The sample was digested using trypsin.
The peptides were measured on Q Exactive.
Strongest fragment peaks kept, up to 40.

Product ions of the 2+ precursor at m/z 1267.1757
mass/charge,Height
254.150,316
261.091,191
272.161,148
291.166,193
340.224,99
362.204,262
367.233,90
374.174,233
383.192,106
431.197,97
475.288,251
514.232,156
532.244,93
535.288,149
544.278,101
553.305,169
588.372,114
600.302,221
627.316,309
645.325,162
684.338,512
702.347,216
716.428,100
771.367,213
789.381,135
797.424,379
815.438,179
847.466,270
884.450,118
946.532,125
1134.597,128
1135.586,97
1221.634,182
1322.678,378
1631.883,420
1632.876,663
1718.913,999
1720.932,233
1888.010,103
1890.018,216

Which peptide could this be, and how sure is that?
- GTLMELGISPIVTSGMVMQLLAGSK (near certain)

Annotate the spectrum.
mz,ion
254.150,b3-H2O
261.091,int ME
272.161,b3
291.166,y3
362.204,y4
374.174,int LME
431.197,int MELG
475.288,y5
514.232,b5-H2O
532.244,b5
588.372,y6
627.316,b6-H2O
645.325,b6
684.338,b7-H2O
702.347,b7
716.428,y7
797.424,b8-H2O
815.438,b8
847.466,y8
884.450,b9-H2O
946.532,y9
1134.597,y11
1221.634,y12
1322.678,y13
1631.883,y16
1632.876,y16 isotope
1718.913,y17

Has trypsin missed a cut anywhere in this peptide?
No missed cleavages.

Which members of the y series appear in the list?
y3, y4, y5, y6, y7, y8, y9, y11, y12, y13, y16 and y17.